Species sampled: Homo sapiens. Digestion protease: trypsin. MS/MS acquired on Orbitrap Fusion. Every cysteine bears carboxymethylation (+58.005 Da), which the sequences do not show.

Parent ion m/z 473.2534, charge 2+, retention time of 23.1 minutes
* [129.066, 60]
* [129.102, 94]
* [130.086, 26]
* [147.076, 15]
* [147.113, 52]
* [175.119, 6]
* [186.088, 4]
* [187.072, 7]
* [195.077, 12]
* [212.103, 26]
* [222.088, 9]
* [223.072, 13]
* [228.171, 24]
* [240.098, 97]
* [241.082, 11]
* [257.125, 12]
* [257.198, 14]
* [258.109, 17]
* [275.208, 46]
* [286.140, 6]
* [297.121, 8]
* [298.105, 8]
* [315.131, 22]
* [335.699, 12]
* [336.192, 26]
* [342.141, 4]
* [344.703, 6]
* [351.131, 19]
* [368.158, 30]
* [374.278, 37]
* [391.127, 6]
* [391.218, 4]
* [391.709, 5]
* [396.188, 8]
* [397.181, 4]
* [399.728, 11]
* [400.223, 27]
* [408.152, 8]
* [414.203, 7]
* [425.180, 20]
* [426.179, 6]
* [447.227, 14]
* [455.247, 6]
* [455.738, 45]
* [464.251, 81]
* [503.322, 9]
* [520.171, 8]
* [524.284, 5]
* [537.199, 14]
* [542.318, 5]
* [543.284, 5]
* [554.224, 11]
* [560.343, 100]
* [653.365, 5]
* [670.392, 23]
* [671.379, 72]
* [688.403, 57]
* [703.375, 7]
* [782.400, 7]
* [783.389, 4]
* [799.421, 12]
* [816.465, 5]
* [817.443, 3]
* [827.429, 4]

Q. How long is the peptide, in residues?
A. Peptide length = 8 residues.

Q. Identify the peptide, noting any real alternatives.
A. EQQGEVKK
Estimated confidence: very strong

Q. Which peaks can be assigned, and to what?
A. y1-H2O at 129.102, y1-NH3 at 130.086, y1 at 147.113, int(QG) at 186.088, int(GE) at 187.072, int(VK) at 228.171, b2-H2O at 240.098, b2-NH3 at 241.082, int(QQ) at 257.125, y2-H2O at 257.198, b2 at 258.109, y2 at 275.208, int(GEV) at 286.140, int(QGE-H2O) at 297.121, int(QGE) at 315.131, y6-H2O++ at 335.699, y6-NH3++ at 336.192, y6++ at 344.703, b3-H2O at 368.158, y3 at 374.278, y7-H2O++ at 399.728, y7-NH3++ at 400.223, int(QGEV) at 414.203, b4-H2O at 425.180, prec-H2O++ at 464.251, y4 at 503.322, b5-H2O at 554.224, y5 at 560.343, y6-H2O at 670.392, y6-NH3 at 671.379, y6 at 688.403, y7 at 816.465